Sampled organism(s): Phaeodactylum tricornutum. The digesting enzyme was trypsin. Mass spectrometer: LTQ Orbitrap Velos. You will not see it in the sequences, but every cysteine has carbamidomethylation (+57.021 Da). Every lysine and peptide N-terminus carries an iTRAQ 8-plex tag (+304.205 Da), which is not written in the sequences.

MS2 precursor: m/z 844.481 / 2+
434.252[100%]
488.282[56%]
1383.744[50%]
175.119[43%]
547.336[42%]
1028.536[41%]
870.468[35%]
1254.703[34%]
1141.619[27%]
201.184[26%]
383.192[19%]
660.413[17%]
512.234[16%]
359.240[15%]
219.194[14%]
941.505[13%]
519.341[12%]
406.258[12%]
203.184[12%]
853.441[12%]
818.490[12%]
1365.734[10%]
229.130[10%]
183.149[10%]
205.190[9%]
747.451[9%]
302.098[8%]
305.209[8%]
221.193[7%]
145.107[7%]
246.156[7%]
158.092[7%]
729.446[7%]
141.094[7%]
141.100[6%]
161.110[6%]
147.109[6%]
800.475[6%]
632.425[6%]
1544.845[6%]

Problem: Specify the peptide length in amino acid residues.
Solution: 13 residues long.

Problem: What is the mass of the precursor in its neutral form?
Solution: Multiplying (m/z − 1.00728) by 2 gives a neutral mass of 1686.947 Da.

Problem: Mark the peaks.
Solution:
y1-NH3	158.092
y1	175.119
y2-NH3	229.130
y2	246.156
int(GDQ[+0.9840])	302.098
y3	359.240
int(PIGD)	383.192
a1	406.258
b1	434.252
y4	488.282
int(PIGDQ[+0.9840])	512.234
a2	519.341
b2	547.336
a3	632.425
b4-H2O	729.446
b4	747.451
b5-H2O	800.475
b5	818.490
y8-NH3	853.441
y8	870.468
y9	941.505
y10	1028.536
y11	1141.619
y12	1254.703

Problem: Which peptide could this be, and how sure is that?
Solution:
1. ELISAPIGDQ[+0.9840]IAR: 99%

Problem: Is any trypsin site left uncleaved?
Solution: Missed cleavages: none.

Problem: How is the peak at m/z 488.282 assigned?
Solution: That's y4 at m/z 488.282, in other words the last 4 residues (QIAR), charge 1+.

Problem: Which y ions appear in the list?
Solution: y1, y2, y3, y4, y8, y9, y10, y11 and y12.